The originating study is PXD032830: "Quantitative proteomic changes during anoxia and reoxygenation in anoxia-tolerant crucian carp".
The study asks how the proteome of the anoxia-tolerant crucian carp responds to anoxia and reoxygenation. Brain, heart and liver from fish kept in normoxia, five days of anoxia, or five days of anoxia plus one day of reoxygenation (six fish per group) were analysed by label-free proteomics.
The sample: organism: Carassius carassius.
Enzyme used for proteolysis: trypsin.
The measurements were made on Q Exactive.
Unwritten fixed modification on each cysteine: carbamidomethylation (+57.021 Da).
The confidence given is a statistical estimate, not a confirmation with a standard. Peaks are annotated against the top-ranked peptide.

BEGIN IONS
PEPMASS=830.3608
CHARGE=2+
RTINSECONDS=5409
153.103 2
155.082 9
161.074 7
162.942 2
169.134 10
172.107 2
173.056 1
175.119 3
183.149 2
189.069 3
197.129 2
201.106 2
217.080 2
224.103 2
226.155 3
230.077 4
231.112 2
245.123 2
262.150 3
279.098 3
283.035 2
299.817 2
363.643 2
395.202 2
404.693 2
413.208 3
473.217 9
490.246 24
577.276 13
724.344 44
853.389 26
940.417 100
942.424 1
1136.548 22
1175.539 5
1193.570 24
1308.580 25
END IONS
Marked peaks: {"175.119": "y1", "262.150": "y2", "490.246": "y4", "577.276": "y5", "724.344": "y6", "853.389": "y7", "940.417": "y8", "1136.548": "y10", "1193.570": "y11", "1308.580": "y12", "189.069": "b2", "245.123": "y2-17", "473.217": "y4-17", "1175.539": "y11-18", "161.074": "a2", "155.082": "internal GP", "169.134": "internal PV-28", "173.056": "internal DG", "197.129": "internal PV", "217.080": "internal SE", "279.098": "internal YD"}
Proposed sequence: GMYDGPVSEFSPMSR (prob. 99%)
Precursor mass error: +0.1 ppm
Bond coverage: 11 of 14
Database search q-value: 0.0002
Measured neutral mass: 1658.707 Da
Order not shown by the fragments: G1-M2, P6-V7, P12-M13